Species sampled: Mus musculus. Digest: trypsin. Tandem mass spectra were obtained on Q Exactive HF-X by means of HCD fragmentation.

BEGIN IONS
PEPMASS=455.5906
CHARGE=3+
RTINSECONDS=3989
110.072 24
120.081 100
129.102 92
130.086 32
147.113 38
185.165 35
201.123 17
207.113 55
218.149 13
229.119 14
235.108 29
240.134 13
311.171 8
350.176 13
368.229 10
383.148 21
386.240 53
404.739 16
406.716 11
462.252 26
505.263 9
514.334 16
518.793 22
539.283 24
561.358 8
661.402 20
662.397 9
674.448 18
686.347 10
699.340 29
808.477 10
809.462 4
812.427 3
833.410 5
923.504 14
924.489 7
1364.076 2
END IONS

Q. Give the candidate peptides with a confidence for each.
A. QSIIDFFKPAAK
Confidence: very high

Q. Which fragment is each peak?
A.
147.11  y1
218.15  y2
386.24  y4
514.33  y5
661.40  y6
808.48  y7
404.74  y7 2+
923.50  y8
462.25  y8 2+
518.79  y9 2+
129.10  y1-H2O
130.09  y1-NH3
201.12  y2-NH3
368.23  y4-H2O
311.17  b3-H2O
539.28  b5-H2O
686.35  b6-H2O
833.41  b7-H2O
229.12  internal ID
240.13  internal PAA
120.08  imm. F

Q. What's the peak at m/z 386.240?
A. That peak, m/z 386.240, is y4: the last 4 residues (PAAK), charge 1+.

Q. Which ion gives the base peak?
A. Ion: imm. F. m/z: 120.081. Corresponds to the immonium ion of phenylalanine.

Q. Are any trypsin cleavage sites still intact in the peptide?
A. Zero missed sites.

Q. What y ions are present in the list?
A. y1, y2, y4, y5, y6, y7, y8 and y9.